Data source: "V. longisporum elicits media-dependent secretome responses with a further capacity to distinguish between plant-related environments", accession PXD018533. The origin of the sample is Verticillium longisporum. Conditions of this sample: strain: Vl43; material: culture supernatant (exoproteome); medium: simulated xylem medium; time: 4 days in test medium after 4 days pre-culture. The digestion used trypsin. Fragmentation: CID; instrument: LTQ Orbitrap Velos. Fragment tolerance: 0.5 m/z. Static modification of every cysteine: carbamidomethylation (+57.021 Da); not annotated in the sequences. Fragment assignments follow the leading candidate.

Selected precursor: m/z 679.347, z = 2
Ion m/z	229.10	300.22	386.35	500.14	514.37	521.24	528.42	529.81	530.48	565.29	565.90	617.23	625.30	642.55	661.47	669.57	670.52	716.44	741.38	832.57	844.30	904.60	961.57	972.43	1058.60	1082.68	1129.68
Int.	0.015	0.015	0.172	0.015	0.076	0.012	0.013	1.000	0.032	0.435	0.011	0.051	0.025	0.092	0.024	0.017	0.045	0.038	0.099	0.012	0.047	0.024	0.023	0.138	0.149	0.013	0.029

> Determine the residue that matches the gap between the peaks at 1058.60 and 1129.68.
Spacing 71.08 -> alanine (A), residue mass 71.04.

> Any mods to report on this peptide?
Modifications to report: none.

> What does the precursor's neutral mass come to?
1356.679 Da, calculated as (m/z − 1.00728) × 2.

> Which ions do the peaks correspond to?
y4: 386.35
y5: 514.37
y6: 642.55
y7: 741.38
y8: 904.60
y9: 961.57
y10: 1058.60
y10^2: 529.81
y11: 1129.68
y11^2: 565.29
b3: 300.22
b6: 617.23
b7: 716.44
b8: 844.30
b9: 972.43
y6-NH3: 625.30
prec-H2O^2: 670.52

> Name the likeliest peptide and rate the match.
VEAPGYVQQPGGR
Confidence: almost certain
Lower-ranked matches: n/a